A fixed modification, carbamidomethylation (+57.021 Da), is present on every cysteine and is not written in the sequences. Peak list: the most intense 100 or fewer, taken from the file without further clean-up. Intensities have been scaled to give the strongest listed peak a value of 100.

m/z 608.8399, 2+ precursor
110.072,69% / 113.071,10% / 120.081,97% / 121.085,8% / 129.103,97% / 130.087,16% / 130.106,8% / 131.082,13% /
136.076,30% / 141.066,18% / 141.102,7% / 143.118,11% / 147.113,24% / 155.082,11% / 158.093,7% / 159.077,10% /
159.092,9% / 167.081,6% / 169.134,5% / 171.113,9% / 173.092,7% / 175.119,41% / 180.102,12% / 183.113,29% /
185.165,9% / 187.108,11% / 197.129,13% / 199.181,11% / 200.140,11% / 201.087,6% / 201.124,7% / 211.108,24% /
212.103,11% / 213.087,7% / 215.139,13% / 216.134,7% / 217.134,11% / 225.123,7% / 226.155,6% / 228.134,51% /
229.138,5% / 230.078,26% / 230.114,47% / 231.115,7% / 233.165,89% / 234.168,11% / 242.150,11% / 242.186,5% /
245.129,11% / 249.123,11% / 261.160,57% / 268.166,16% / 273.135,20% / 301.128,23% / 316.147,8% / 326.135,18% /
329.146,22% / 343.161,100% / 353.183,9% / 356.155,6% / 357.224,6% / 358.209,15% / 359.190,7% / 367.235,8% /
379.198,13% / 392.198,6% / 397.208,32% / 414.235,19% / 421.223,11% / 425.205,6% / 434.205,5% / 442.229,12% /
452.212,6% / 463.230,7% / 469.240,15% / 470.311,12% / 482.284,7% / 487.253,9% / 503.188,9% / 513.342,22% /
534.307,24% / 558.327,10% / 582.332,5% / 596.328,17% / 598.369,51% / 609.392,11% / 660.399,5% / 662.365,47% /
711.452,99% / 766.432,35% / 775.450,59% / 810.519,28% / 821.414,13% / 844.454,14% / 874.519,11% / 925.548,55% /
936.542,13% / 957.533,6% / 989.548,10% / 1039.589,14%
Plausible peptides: {"LNDVIQLM[Oxidation]VR": "99%"}
Mods: oxidation on M8
Elemental formula: C52H93N15O16S
Monoisotopic mass: 1215.6645 Da
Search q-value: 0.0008
Observed mass: 1215.665 Da
Residues the ladder does not order: L1-N2, M8-V9
Peak labels: 343.161 is b3, 711.452 is y6-CH4SO, 775.450 is y6, 925.548 is y8-CH4SO, 228.134 is b2, 598.369 is y5-CH4SO, 662.365 is y5, 175.119 is y1, 810.519 is y7-CH4SO, 211.108 is b2-NH3, 534.307 is y4, 329.146 is int(NDV), 414.235 is a4, 326.135 is b3-NH3, 1039.589 is y9-CH4SO, 470.311 is y4-CH4SO, 442.229 is b4, 421.223 is y3, 874.519 is y7, 200.140 is a2, 989.548 is y8, 158.093 is y1-NH3, 357.224 is y3-CH4SO, 425.205 is b4-NH3, 229.138 is b2+i

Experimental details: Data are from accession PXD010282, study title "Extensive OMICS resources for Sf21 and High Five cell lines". The study's record names Spodoptera frugiperda and Trichoplusia ni. The sample: strain: Sf21; material: cells; extract: tryptic peptides, high pH reversed-phase prefractionated; method: MaxQuant Andromeda peak list, HCD FTMS. Protease: trypsin. The peak lists were processed by MaxQuant, which moves fragments of known charge to their 1+ m/z.